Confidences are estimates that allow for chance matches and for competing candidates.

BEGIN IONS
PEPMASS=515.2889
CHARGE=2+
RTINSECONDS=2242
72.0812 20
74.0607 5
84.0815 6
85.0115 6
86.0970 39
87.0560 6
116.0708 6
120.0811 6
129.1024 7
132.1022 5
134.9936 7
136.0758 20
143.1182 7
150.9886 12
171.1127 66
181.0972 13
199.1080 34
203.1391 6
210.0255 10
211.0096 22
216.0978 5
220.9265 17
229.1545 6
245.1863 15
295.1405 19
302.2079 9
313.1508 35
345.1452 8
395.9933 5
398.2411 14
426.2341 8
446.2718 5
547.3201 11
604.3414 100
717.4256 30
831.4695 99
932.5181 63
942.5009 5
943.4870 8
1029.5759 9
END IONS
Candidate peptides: {"PTNLGTTVRA": "99%"}
Theoretical neutral mass: 1028.5615 Da | Mass error: +1.7 ppm | Share of listed intensity explained: 75% | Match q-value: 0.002 | Neutral mass: 1028.563 Da
Explained peaks:
* 604.3414 = y6
* 831.4695 = y8
* 171.1127 = a2
* 932.5181 = y9
* 86.0970 = immonium L/I
* 313.1508 = b3
* 199.1080 = b2
* 717.4256 = y7
* 72.0812 = immonium V
* 295.1405 = b3-H2O
* 398.2411 = a4
* 181.0972 = b2-H2O
* 547.3201 = y5
* 1029.5759 = precursor
* 426.2341 = b4
* 87.0560 = immonium N
* 446.2718 = y4
* 216.0978 = int. TN
* 74.0607 = immonium T

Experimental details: The biological source of the sample is Tenebrio molitor. Note that the peptides were measured with no protease digestion. Tandem mass spectra were obtained on Q Exactive.